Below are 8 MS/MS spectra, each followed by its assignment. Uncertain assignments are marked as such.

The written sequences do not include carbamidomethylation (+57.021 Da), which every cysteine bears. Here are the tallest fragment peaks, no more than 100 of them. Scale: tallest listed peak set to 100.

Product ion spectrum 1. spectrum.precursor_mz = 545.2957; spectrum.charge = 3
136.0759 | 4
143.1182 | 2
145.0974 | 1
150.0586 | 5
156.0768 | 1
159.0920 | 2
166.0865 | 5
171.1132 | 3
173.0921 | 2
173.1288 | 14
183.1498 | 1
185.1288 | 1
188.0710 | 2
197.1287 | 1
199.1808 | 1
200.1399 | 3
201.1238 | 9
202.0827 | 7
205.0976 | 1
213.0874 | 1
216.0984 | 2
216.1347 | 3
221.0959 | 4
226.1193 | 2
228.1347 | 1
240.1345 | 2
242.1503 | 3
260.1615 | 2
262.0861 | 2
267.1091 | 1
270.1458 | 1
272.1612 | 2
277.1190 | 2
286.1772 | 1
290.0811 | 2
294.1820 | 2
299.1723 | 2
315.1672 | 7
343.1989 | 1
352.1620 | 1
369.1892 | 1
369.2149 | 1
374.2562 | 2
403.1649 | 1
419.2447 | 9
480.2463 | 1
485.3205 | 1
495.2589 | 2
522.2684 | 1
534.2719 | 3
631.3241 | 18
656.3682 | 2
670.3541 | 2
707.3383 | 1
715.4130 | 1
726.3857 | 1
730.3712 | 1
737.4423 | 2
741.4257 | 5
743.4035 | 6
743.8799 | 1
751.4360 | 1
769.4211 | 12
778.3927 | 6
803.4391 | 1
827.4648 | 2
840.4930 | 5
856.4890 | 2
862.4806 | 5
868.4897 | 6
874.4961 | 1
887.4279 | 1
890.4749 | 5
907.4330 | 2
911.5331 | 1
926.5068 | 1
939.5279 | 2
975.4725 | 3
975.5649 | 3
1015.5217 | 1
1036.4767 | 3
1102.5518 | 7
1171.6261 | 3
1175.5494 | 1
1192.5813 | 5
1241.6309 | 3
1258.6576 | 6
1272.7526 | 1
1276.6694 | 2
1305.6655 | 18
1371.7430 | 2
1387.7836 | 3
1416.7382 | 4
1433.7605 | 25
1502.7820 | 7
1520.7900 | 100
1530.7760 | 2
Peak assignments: 1520.7900 is y12+ | 1433.7605 is y11+ | 631.3241 is y5+ | 1305.6655 is y10+ | 173.1288 is a2+ | 201.1238 is b2+ | 419.2447 is y3+ | 1502.7820 is y12-H2O+ | 778.3927 is y6+ | 150.0586 is y1+ | 1192.5813 is y9+ | 1416.7382 is y11-NH3+ | 534.2719 is y4+ | 216.1347 is int(SK) | 1036.4767 is y8+ | 277.1190 is int(EF) | 907.4330 is y7+ | 1371.7430 is b11+ | 856.4890 is b7+ | 213.0874 is int(PD) | 369.1892 is int(PDR) | 485.3205 is int(SKIR) | 1175.5494 is y9-NH3+
Rank 1: ISKIREEFPDRIM
Probability: 99%

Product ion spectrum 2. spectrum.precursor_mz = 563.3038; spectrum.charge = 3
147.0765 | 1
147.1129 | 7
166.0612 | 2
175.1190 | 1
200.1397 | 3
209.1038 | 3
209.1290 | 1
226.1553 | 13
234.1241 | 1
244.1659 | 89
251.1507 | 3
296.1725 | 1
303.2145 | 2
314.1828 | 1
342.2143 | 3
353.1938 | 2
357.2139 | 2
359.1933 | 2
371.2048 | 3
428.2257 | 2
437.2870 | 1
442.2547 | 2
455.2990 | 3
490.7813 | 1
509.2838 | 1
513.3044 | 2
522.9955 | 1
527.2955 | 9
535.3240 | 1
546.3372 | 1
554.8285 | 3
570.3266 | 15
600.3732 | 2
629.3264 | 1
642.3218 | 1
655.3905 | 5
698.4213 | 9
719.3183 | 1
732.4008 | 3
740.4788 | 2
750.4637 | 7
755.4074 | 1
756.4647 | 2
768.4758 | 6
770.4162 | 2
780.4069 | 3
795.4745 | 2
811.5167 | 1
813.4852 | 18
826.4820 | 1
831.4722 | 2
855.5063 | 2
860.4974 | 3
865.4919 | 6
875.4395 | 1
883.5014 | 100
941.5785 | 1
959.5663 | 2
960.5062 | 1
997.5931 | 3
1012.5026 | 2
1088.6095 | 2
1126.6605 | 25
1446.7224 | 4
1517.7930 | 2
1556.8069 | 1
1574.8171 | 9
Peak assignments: no assignments
Rank 1: none found

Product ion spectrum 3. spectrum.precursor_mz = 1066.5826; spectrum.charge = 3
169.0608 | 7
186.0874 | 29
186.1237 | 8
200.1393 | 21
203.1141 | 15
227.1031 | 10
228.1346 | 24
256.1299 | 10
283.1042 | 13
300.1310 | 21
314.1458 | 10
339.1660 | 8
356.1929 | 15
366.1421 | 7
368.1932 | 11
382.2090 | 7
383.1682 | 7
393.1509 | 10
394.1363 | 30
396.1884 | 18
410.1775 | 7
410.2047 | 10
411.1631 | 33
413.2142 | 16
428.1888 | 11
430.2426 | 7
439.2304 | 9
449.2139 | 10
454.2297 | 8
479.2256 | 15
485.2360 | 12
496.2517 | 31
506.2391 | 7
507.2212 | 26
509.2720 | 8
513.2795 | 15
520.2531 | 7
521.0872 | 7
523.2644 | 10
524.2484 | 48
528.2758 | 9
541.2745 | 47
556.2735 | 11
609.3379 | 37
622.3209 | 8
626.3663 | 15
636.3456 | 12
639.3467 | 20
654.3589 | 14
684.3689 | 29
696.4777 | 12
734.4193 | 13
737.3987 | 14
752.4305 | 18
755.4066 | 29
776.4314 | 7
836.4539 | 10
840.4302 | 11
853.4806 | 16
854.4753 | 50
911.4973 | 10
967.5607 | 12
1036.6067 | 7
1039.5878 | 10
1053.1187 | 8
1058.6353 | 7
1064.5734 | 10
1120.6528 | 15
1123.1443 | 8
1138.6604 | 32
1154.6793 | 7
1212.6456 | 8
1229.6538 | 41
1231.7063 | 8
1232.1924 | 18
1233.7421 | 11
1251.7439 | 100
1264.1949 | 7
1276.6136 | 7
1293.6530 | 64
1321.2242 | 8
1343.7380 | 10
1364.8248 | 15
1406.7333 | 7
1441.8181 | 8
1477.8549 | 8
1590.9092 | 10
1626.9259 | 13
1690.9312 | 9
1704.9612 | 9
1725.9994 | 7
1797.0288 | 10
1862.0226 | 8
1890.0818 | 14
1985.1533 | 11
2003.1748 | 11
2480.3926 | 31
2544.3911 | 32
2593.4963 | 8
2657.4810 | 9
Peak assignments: 1293.6530 is y12+ | 524.2484 is b6-NH3+ | 541.2745 is b6+ | 1229.6538 is y12-CH4SO+ | 411.1631 is b5-NH3+ | 2544.3911 is y26+ | 2480.3926 is y26-CH4SO+ | 186.0874 is b3+ | 228.1346 is int(AVG) | 300.1310 is int(GQN) | 639.3467 is int(PELNGK) | 413.2142 is int(GQNI) | 513.2795 is a6+ | 356.1929 is int(QNI) | 626.3663 is a7+ | 654.3589 is b7+ | 1626.9259 is y16-CH4SO+ | 636.3456 is b7-H2O+ | 485.2360 is int(PASTGA) | 428.1888 is b5+ | 840.4302 is y8+ | 523.2644 is b6-H2O+ | 1797.0288 is y18-CH4SO+ | 256.1299 is int(PAS) | 314.1458 is b4+ | 2657.4810 is y27+ | 1690.9312 is y16+ | 454.2297 is int(PELN) | 1725.9994 is y17-CH4SO+ | 410.1775 is b5-H2O+ | 776.4314 is y8-CH4SO+ | 1406.7333 is y13+ | 1264.1949 is y26-NH3++ | 1276.6136 is y12-NH3+
Rank 1: GAGQNIIPASTGAAKAVGKVIPELNGKLTGM[+15.9949]AF
Probability: 90%

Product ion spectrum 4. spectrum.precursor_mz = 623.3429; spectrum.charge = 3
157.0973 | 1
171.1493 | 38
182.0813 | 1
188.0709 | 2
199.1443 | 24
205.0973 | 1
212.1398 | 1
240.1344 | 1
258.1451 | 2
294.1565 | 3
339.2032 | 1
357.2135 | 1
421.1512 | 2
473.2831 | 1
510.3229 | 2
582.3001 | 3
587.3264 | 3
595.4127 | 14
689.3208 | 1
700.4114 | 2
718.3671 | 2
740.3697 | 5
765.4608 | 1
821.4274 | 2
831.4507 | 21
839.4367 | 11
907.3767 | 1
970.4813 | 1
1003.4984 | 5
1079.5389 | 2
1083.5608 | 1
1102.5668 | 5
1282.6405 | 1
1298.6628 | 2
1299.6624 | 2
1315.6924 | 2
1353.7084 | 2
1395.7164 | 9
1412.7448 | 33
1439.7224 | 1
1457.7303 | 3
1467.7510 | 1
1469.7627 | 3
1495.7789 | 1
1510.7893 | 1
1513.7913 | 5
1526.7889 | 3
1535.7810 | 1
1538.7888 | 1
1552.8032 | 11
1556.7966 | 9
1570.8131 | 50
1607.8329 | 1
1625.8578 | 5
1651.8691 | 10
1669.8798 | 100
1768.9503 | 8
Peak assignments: 1669.8798 is y16+ | 1570.8131 is y15+ | 171.1493 is a2+ | 1412.7448 is y13+ | 199.1443 is b2+ | 831.4507 is y7+ | 1552.8032 is y15-H2O+ | 1651.8691 is y16-H2O+ | 1768.9503 is y17+ | 1102.5668 is y10+ | 1513.7913 is y14+ | 1003.4984 is y9+ | 587.3264 is y5+ | 582.3001 is int(PGRVGD) | 1299.6624 is y12-NH3+ isotope | 1315.6924 is y12+ | 258.1451 is int(VGT) | 700.4114 is y6+ | 1298.6628 is y12-NH3+ | 240.1344 is int(VGT-H2O) | 1495.7789 is y14-H2O+ | 157.0973 is int(VG) | 357.2135 is int(VVGT) | 473.2831 is y4+
Rank 1: VVVGTPGRVGDMINRNAL
Probability: 99%

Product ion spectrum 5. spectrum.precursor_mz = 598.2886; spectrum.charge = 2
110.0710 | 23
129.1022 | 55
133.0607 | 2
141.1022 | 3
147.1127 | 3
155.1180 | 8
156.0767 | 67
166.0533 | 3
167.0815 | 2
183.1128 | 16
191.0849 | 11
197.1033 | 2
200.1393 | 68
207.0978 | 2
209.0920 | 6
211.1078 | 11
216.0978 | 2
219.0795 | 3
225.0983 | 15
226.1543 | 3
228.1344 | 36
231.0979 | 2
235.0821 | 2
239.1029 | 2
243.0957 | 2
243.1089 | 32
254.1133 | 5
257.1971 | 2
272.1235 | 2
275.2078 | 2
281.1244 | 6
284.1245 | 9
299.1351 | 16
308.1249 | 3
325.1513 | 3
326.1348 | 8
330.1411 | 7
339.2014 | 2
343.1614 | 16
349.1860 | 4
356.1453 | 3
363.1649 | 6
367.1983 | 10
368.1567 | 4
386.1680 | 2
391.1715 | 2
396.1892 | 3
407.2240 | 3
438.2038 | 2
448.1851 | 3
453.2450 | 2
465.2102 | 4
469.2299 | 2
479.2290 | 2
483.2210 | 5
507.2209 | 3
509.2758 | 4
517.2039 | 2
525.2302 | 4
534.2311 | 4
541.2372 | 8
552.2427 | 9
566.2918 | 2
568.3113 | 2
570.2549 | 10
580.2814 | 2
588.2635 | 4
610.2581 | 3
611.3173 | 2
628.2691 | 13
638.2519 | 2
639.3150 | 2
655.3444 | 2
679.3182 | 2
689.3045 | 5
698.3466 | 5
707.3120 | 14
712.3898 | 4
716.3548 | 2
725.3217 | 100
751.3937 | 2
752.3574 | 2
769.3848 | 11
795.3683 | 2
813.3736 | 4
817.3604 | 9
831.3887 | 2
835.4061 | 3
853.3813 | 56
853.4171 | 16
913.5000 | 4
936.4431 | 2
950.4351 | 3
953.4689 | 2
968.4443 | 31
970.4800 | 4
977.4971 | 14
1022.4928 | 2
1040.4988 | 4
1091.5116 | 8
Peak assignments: 725.3217 is y7+ | 200.1393 is a2+ | 156.0767 is y1+ | 228.1344 is b2+ | 243.1089 is y2+ | 968.4443 is y9+ | 110.0710 is Imm-H | 853.4171 is y8+ | 343.1614 is b3+ | 299.1351 is int(PSN) | 225.0983 is y2-H2O+ | 707.3120 is y7-H2O+ | 628.2691 is y6+ | 211.1078 is b2-NH3+ | 769.3848 is b7+ | 570.2549 is int(PSNPSS) | 326.1348 is b3-NH3+ | 541.2372 is y5+ | 330.1411 is y3+ | 363.1649 is y7++ | 281.1244 is int(PSN-H2O) | 483.2210 is int(PSNPS) | 254.1133 is int(PSS-H2O) | 1040.4988 is b10+ | 396.1892 is int(PSNP) | 950.4351 is y9-H2O+ | 226.1543 is int(KP) | 325.1513 is b3-H2O+ | 835.4061 is y8-H2O+ | 610.2581 is y6-H2O+ | 655.3444 is b6+ | 272.1235 is int(PSS) | 953.4689 is b9+ | 1022.4928 is b10-H2O+ | 568.3113 is b5+ | 936.4431 is b9-NH3+ | 453.2450 is b4-H2O+ | 752.3574 is b7-NH3+ | 386.1680 is int(SNPS)
Rank 1: NLDKPSNPSSH
Probability: 99%

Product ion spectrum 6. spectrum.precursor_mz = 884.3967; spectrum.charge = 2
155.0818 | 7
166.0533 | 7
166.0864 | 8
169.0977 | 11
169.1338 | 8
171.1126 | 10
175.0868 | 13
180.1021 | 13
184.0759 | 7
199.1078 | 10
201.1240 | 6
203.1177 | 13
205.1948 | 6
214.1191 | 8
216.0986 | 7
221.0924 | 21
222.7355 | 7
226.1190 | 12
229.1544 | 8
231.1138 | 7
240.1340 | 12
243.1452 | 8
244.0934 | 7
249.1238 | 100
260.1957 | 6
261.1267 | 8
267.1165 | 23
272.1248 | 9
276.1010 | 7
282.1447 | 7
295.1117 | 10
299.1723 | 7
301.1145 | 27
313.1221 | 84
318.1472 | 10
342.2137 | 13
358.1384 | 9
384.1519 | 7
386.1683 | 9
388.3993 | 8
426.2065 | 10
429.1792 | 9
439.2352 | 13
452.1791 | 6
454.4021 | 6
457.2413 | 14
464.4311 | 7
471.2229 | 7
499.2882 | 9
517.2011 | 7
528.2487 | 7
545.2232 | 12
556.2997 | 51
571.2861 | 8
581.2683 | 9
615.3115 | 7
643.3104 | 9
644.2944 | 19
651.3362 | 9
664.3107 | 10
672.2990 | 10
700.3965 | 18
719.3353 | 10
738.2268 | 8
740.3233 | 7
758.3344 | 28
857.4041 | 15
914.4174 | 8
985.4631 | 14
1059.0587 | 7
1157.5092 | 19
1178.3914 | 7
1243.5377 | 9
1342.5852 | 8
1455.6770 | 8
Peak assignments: 249.1238 is y2-CH4SO+ | 313.1221 is y2+ | 758.3344 is b7+ | 301.1145 is int(GDQ) | 1157.5092 is b12+ | 857.4041 is b8+ | 985.4631 is b10+ | 457.2413 is b4+ | 439.2352 is b4-H2O+ | 342.2137 is b3+ | 318.1472 is int(GIM[+15.9949]) | 426.2065 is y3+ | 295.1117 is y2-H2O+ | 719.3353 is b15-H2O++ | 272.1248 is int(DVG) | 358.1384 is int(GDQG) | 643.3104 is b6+ | 1455.6770 is b15+ | 214.1191 is b2+ | 1342.5852 is b14+ | 166.0864 is y1+ | 914.4174 is b9+ | 299.1723 is int(QGI) | 740.3233 is b7-H2O+ | 244.0934 is int(AGD) | 615.3115 is a6+
Rank 1: VNKDGEDVGAGDQGIM[+15.9949]F
Probability: 99%

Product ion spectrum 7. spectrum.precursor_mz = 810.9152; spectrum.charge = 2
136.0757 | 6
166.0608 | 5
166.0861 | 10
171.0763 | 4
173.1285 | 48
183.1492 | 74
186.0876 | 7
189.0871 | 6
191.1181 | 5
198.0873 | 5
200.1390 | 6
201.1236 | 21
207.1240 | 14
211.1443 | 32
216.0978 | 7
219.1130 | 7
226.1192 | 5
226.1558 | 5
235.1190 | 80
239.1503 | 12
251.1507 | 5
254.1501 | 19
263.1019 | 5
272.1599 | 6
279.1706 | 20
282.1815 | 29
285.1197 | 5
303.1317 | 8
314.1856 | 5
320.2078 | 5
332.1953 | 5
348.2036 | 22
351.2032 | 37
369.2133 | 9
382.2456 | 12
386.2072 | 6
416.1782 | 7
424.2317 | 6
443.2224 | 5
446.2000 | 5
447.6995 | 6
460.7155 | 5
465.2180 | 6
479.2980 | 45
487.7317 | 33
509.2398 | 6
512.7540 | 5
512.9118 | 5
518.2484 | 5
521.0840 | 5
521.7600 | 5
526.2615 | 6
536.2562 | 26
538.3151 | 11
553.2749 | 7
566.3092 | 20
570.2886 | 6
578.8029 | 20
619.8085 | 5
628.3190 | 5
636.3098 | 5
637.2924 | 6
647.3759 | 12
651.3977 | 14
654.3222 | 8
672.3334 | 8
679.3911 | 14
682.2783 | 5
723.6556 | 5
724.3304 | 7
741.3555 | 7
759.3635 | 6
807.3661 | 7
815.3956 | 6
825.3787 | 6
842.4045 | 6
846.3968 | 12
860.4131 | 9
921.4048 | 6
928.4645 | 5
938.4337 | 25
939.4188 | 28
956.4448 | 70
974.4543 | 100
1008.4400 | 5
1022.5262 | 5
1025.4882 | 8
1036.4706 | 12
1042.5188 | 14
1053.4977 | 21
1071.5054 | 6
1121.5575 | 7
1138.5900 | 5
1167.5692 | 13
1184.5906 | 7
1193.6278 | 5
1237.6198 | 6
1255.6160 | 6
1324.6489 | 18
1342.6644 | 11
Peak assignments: 974.4543 is b9+ | 956.4448 is b9-H2O+ | 487.7317 is b9++ | 282.1815 is int(PIA) | 536.2562 is b10++ | 1053.4977 is b10-H2O+ | 279.1706 is y2+ | 254.1501 is int(IAS-H2O) | 1324.6489 is b13-H2O+ | 1167.5692 is b11-NH3+ | 239.1503 is b2-H2O+ | 647.3759 is y6+ | 1342.6644 is b13+ | 166.0861 is y1+ | 860.4131 is b8+ | 369.2133 is int(PIAS) | 654.3222 is b6-H2O+ | 303.1317 is int(STN) | 672.3334 is b6+ | 553.2749 is b5-H2O+ | 741.3555 is b7-H2O+ | 1184.5906 is b11+ | 416.1782 is int(GQET) | 1071.5054 is b10+ | 1255.6160 is b12+ | 842.4045 is b8-H2O+ | 1237.6198 is b12-H2O+ | 272.1599 is int(IAS) | 759.3635 is b7+ | 424.2317 is b4-H2O+ | 285.1197 is int(STN-H2O) | 619.8085 is b12-NH3++ | 314.1856 is b3+ | 628.3190 is b12++ | 443.2224 is int(KGQE)
Rank 1: QKGQETSTNPIASIF
Probability: 99%

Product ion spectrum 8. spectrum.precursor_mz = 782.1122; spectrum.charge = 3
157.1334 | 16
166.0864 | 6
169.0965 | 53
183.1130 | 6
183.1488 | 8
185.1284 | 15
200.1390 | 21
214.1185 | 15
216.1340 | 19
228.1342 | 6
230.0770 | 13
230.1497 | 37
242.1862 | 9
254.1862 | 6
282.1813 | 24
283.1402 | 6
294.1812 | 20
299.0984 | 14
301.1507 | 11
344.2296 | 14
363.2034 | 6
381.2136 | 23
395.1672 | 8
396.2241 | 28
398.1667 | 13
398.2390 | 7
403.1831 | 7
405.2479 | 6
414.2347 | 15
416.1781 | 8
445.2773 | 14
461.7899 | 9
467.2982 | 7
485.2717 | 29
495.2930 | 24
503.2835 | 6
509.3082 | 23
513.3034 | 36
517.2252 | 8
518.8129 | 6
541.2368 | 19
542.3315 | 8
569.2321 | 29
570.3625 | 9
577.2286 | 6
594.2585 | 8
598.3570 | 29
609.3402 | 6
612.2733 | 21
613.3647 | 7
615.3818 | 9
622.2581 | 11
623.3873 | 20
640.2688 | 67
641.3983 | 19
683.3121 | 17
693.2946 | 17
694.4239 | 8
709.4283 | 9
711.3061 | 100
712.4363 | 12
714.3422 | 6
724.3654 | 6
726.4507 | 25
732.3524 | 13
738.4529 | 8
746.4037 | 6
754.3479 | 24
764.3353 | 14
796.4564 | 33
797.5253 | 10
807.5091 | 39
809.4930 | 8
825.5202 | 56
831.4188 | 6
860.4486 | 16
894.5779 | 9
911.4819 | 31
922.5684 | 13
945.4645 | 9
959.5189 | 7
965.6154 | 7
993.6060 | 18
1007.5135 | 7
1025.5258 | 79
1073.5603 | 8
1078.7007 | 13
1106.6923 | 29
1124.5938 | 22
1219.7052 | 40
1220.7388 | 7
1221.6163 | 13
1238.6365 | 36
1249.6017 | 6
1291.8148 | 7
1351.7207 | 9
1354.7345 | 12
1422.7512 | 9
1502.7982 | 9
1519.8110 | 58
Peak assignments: 1025.5258 is y9+ | 1519.8110 is y14+ | 825.5202 is b8+ | 807.5091 is b8-H2O+ | 1238.6365 is y11+ | 796.4564 is y7+ | 911.4819 is y8+ | 485.2717 is b5+ | 598.3570 is b6+ | 1106.6923 is b11+ | 396.2241 is int(PAIN) | 726.4507 is b7+ | 495.2930 is int(PAINV) | 282.1813 is int(PAI) | 381.2136 is y3+ | 509.3082 is y4+ | 1124.5938 is y10+ | 294.1812 is y2+ | 993.6060 is b10+ | 157.1334 is a2+ | 414.2347 is int(KGDL) | 185.1284 is b2+ | 445.2773 is int(TKSK) | 344.2296 is int(KSK) | 922.5684 is b9+ | 1078.7007 is a11+ | 1221.6163 is y11-NH3+ | 301.1507 is int(KGD) | 797.5253 is a8+ | 1351.7207 is y12+ | 894.5779 is a9+ | 570.3625 is a6+ | 1422.7512 is y13+ | 461.7899 is b9++ | 709.4283 is y6+ | 416.1781 is int(VNDS) | 965.6154 is a10+ | 1220.7388 is b12+ | 1007.5135 is y9-H2O+ | 398.2390 is int(AINV) | 403.1831 is int(DSVT) | 363.2034 is y3-H2O+ | 166.0864 is y1+
Rank 1: LAKGDLKVPAINVNDSVTKSKF
Probability: 99%

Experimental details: Sampled organism(s): Caenorhabditis elegans. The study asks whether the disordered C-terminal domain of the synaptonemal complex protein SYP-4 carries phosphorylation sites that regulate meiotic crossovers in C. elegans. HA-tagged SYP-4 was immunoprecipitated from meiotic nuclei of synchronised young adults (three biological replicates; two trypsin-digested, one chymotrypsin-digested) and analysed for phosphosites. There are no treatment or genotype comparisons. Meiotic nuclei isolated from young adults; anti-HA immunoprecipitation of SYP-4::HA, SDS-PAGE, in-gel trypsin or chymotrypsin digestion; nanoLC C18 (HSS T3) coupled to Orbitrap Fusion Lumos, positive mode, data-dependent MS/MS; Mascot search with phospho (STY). The proteins had been digested by chymotrypsin.